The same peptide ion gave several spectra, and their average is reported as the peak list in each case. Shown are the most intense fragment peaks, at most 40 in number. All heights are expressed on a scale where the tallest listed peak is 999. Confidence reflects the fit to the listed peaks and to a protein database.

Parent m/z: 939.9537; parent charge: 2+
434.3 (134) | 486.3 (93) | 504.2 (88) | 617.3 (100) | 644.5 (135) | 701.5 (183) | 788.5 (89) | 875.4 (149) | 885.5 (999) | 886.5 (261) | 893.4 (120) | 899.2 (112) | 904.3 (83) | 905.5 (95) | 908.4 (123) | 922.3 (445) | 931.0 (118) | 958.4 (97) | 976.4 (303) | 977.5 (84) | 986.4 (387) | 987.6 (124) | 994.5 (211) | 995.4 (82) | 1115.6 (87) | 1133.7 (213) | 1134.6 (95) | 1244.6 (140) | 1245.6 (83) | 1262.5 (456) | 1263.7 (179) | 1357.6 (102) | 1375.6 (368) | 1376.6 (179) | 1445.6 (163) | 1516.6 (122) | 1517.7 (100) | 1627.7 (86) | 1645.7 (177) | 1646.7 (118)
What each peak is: y4+ at 434.3; b5-H2O+ at 486.3; b5+ at 504.2; b6+ at 617.3; y6+ at 644.5; y7+ at 701.5; y8+ at 788.5; b8-H2O+ at 875.4; y9+ at 885.5; y9+ isotope at 886.5; b8+ at 893.4; p-H2O++ at 931.0; b9-H2O+ at 976.4; b9-H2O+ isotope at 977.5; y10+ at 986.4; y10+ isotope at 987.6; b9+ at 994.5; b9+ isotope at 995.4; y11-H2O+ at 1115.6; y11+ at 1133.7; y11+ isotope at 1134.6; y12-H2O+ at 1244.6; y12-H2O+ isotope at 1245.6; y12+ at 1262.5; y12+ isotope at 1263.7; y13-H2O+ at 1357.6; y13+ at 1375.6; y13+ isotope at 1376.6; b14+ at 1445.6; b15+ at 1516.6; b15+ isotope at 1517.7; b16-H2O+ at 1627.7; b16+ at 1645.7; b16+ isotope at 1646.7
Leading candidate: SSETVIEM(+15.99)TPSGPIAESK
Conf.: high, 99%
Modifications: oxidation on M8
Share of listed intensity explained: 87%
Cleavages seen: 11 of 17
Protein: PDZ domain-containing protein C23G3.12c (SPAC23G3.12c, Q9P7S1)
Position in protein: 33-50

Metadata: The sample was taken from Schizosaccharomyces pombe. Which fragmentation method? CID. Fragment tolerance: 0.5 m/z.